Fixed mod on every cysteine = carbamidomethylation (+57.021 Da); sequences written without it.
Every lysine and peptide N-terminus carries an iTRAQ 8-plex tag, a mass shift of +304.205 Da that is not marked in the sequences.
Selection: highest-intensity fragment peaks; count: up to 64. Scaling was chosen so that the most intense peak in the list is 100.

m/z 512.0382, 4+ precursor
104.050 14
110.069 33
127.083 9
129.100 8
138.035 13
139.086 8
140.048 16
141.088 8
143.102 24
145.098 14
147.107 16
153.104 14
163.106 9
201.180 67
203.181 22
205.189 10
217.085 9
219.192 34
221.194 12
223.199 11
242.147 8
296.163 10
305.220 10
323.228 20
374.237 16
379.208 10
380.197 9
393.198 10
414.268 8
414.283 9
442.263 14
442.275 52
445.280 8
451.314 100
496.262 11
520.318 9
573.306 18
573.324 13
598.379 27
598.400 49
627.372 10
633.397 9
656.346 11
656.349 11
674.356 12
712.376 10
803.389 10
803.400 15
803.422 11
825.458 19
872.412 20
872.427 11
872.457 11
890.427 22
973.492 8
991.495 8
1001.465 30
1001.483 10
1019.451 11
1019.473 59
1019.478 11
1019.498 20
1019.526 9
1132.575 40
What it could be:
* HMTESELLAMFK: 99%
Formula: C77[13C]14H149N21[15N]2O25S2; Share of listed intensity explained: 36%; Source protein: RRM domain-containing protein (Ahy_A06g026968, A0A445CM77); Residues: 25-36; Organism: Arachis hypogaea; Stretches of unproven order: L8-M10
Annotated peaks: 451.314 y1 | 598.379 y2 | 442.275 b1 | 573.306 b2 | 674.356 b3 | 803.400 b4 | 890.427 b5 | 1019.478 b6 | 1132.575 b7 | 656.349 b3-H2O | 393.198 b4-H2O 2+ | 872.427 b5-H2O | 1001.465 b6-H2O | 414.283 a1 | 104.050 imm. M | 110.069 imm. H

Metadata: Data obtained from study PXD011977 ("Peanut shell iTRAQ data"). Sample origin: Arachis hypogaea. Sample details: run type: fraction series; material: shell; extract: high-pH reversed-phase peptide fraction; itraq channels: mixed treatment conditions. Proteins were proteolysed with trypsin. Instrument for these spectra: TripleTOF 5600.